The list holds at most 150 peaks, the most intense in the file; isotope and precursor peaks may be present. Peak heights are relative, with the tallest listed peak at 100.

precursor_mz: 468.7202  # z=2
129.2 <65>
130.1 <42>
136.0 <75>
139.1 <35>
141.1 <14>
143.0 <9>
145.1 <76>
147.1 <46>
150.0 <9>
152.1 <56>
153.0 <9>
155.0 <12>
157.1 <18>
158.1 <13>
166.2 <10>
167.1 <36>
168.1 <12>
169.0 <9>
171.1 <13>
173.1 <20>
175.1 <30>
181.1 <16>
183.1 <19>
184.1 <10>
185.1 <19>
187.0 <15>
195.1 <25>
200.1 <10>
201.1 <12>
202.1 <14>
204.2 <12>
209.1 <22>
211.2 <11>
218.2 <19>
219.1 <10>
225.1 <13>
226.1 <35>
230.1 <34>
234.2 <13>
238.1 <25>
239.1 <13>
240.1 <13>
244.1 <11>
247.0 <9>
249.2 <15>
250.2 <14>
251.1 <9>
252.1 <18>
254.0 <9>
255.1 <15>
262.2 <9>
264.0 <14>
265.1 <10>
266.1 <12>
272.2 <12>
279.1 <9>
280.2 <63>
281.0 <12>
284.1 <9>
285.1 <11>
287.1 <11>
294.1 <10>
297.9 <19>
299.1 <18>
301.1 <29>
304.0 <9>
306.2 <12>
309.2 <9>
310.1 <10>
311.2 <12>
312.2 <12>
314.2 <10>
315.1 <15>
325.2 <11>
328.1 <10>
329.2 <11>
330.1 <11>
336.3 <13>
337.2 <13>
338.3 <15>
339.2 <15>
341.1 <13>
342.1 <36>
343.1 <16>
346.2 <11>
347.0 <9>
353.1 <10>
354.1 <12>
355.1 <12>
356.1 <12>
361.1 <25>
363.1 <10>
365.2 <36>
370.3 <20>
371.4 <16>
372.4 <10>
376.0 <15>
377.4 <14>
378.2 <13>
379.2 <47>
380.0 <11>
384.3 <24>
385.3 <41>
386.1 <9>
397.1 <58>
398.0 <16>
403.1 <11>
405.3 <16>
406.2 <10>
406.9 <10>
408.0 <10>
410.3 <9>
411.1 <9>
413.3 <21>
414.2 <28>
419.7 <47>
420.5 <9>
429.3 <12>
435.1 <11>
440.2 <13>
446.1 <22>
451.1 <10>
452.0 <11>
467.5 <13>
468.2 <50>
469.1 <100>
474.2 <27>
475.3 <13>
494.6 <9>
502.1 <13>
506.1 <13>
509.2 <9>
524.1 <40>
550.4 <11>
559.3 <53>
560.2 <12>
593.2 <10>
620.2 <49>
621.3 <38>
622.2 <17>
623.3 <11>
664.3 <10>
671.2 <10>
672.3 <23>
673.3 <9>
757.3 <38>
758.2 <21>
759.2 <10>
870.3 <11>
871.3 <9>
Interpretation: S(ph)PLGHFAK
Confidence: 0.99
Competing matches: nothing close
Modified residues: phosphorylation on S1
Formula: C40H62N11O13P
Monoisotopic mass: 935.4266 Da
Explained intensity: 17%
Cleavages seen: 7 of 7
Protein: Forkhead box protein O4 (Foxo4, Q9WVH3)
Organism: Mus musculus
Neutral mass: 935.426 Da
Peak annotations: y1-H2O = 129.2, y1 = 147.1, b2-H3PO4 = 167.1, y2 = 218.2, b2-H2O = 247.0, b3-H3PO4 or y5++ = 280.2, y3 = 365.2, y7++ = 385.3, prec-H3PO4++ = 419.7, b4 = 435.1, b5-H3PO4 = 474.2, y5 = 559.3, y5 isotope = 560.2, y6 = 672.3, y6 isotope = 673.3

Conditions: The sample is from Mus musculus. Sample details: material: endothelial cells; extract: phosphopeptide enrichment, TiO2. What were the spectra measured on? Orbitrap Fusion Lumos. The fragment scans are low resolution (about ±0.5 m/z).